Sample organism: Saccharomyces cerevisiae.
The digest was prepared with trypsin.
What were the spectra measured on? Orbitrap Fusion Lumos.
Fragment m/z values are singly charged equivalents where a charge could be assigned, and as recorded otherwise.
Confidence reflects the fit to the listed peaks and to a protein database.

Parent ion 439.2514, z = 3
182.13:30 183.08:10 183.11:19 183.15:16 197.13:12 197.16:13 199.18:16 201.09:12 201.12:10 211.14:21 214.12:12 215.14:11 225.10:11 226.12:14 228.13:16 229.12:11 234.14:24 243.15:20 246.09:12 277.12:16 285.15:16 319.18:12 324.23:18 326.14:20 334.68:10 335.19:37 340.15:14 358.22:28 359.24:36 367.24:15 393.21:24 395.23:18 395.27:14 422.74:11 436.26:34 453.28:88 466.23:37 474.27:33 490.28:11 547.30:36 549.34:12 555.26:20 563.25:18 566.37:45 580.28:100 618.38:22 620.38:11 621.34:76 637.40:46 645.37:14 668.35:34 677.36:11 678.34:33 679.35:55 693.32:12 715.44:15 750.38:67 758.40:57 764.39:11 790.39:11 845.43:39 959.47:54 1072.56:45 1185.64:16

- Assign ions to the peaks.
  b2-NH3 226.12 | y2 234.14 | b2 243.15 | internal-AVN 285.15 | internal-PLI 324.23 | y3 335.19 | internal-PLIA 395.27 | b4-NH3 436.26 | b4 453.28 | y4 466.23 | b5-NH3 549.34 | y5-NH3 563.25 | b5 566.37 | y5 580.28 | b6-NH3 620.38 | b6 637.40 | y6 679.35 | y7 750.38

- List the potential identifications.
  1. NKPLIAVNMTSK 99%

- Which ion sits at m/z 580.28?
  The ion observed at m/z 580.28 is y5. It represents the last 5 residues (NMTSK), charge 1+.

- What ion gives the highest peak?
  m/z 580.28: y5, the last 5 residues (NMTSK), charge 1+.

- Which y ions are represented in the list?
  y2, y3, y4, y5, y6 and y7.

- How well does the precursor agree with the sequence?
  theoretical_mz=439.2516; error=-0.4 ppm.